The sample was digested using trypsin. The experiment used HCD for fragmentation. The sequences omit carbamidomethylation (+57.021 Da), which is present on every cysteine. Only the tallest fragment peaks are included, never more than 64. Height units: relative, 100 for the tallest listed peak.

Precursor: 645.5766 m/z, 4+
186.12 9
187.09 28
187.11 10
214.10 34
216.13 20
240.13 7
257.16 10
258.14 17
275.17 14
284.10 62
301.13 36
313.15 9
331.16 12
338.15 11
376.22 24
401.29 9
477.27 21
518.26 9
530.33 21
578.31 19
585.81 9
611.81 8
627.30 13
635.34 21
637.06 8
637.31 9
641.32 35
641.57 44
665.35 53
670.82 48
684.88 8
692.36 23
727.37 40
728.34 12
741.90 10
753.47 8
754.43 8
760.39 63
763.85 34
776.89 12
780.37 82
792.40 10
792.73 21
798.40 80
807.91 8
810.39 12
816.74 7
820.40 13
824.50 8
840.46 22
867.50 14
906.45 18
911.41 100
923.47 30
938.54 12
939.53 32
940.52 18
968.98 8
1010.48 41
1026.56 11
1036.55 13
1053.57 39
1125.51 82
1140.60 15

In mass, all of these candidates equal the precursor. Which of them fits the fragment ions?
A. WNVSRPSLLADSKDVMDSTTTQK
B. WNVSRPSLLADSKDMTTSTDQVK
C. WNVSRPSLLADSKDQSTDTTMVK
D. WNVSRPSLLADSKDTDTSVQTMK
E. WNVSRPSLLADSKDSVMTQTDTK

A, sequence WNVSRPSLLADSKDVMDSTTTQK. Counting the matched b and y ions gives 19 for A, 13 for B, 13 for C, 13 for D and 13 for E.

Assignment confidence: 99%
Interpreted peaks:
| m/z | ion |
|---|---|
| 911.41 | y8 |
| 780.37 | y7 |
| 1125.51 | y10 |
| 798.40 | y22+++ |
| 760.39 | y21+++ |
| 284.10 | b2-NH3 |
| 665.35 | y6 |
| 670.82 | y12++ |
| 641.57 | precursor-NH3++++ iso1 |
| 1010.48 | y9 |
| 727.37 | y20+++ |
| 301.13 | b2 |
| 641.32 | precursor-NH3++++ |
| 763.85 | y14++ |
| 923.47 | b8-NH3 |
| 376.22 | y3 |
| 477.27 | y4 |
| 216.13 | SK internal |
| 578.31 | y5 |
| 258.14 | y2-NH3 |
| 275.17 | y2 |
| 627.30 | y11++ |
| 820.40 | y15++ |
| 1036.55 | b9-NH3 |
| 331.16 | DSK internal |
| 776.89 | b14-NH3++ |
| 728.34 | y13++ |
| 810.39 | b7-NH3 |
| 257.16 | y2-H2O |
| 187.11 | VS internal |
| 313.15 | DSK-H2O internal |
| 968.98 | y18++ |
| 611.81 | b11-NH3++ |